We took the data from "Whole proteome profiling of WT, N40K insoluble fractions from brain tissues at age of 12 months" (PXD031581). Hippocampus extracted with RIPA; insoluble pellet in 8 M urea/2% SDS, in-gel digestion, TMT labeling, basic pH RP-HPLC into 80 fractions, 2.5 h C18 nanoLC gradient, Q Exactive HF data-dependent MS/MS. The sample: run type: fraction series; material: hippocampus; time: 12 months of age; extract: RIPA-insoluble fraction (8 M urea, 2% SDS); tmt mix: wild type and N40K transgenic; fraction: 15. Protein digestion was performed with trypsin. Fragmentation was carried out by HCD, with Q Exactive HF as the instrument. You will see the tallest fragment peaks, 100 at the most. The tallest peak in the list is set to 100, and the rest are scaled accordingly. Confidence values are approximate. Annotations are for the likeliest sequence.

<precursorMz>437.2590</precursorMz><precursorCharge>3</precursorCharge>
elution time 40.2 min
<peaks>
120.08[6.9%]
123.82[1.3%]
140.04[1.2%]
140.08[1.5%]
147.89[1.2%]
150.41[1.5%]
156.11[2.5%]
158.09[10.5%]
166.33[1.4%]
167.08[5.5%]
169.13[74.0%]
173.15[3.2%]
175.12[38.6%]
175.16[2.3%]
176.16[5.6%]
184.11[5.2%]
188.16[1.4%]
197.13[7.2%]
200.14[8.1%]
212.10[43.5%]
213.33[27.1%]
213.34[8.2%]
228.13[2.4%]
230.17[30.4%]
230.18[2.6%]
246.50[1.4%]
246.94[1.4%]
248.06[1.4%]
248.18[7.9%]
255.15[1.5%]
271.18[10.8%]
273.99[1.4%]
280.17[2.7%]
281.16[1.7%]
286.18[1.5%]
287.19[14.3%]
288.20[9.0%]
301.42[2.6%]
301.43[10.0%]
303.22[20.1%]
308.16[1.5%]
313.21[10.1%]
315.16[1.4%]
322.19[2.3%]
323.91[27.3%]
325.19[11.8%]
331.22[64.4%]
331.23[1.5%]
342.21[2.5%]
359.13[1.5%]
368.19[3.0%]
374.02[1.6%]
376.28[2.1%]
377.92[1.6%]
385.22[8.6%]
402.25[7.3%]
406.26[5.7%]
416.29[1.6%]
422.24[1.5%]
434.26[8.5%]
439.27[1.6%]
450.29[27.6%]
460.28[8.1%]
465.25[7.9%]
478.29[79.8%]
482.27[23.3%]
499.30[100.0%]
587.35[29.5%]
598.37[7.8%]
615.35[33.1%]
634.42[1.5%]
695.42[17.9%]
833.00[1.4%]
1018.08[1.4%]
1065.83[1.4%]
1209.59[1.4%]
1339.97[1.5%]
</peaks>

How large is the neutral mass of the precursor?
The value is 1308.755 Da, the product of (m/z − 1.00728) and 3.

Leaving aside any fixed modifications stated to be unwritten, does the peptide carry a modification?
Yes. Modification(s): a TMT 6/10/11-plex tag on the N-terminus.

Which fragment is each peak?
y1+ at 175.12, y2+ at 288.20, y3+ at 402.25, y4+ at 499.30, y5+ at 598.37, y6+ at 695.42, b1+ at 331.22, b2+ at 478.29, b3+ at 615.35, y1-NH3+ at 158.09, y2-NH3+ at 271.18, y3-NH3+ at 385.22, y4-NH3+ at 482.27, b2-H2O+ at 460.28, a1+ at 303.22, a2+ at 450.29, a3+ at 587.35, internal PV-CO at 169.13, internal PN-CO at 184.11, internal PV at 197.13, internal NL-CO at 200.14, internal PN at 212.10, internal NL at 228.13, internal PNL at 325.19, imm. F at 120.08, whole tag at 230.17

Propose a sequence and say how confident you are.
(+229.16)-TFHPVPNLR
Posterior probability: 99%

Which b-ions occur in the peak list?
b1, b2 and b3.

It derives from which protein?
Leucine-rich repeat transmembrane neuronal protein 4 (Lrrtm4, Q80XG9), residues 128 to 136.

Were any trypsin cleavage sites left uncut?
Missed cleavages: none.